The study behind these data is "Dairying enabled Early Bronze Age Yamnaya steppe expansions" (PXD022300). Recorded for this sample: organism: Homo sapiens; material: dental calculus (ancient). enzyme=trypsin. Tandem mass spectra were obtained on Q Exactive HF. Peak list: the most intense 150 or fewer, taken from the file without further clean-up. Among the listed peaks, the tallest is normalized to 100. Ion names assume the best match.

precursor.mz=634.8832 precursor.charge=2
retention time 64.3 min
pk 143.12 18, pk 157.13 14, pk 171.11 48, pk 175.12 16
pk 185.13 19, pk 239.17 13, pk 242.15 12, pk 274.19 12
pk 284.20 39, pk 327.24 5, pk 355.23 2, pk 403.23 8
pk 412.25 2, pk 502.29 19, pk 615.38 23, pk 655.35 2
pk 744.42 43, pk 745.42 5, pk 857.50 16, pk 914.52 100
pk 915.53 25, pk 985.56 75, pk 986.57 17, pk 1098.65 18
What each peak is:
| m/z | ion |
|---|---|
| 143.12 | a2 |
| 157.13 | internal-AL-CO |
| 171.11 | b2 |
| 175.12 | y1 |
| 185.13 | internal-AL |
| 242.15 | internal-LAG |
| 274.19 | y2 |
| 284.20 | b3 |
| 327.24 | a4 |
| 355.23 | b4 |
| 403.23 | y3 |
| 412.25 | b5 |
| 502.29 | y4 |
| 615.38 | y5 |
| 744.42 | y6 |
| 745.42 | y6 iso1 |
| 857.50 | y7 |
| 914.52 | y8 |
| 915.53 | y8 iso1 |
| 985.56 | y9 |
| 986.57 | y9 iso1 |
| 1098.65 | y10 |
Potential peptides:
#1 VALAGLEIVEVR [99%]
Mods: none; Calculated monoisotopic mass: 1267.7500 Da; Precursor error: +1.5 ppm; Intensity explained: 97%; Bond coverage: 10 of 11; Neutral mass: 1267.752 Da; Stretches of unproven order: V1-A2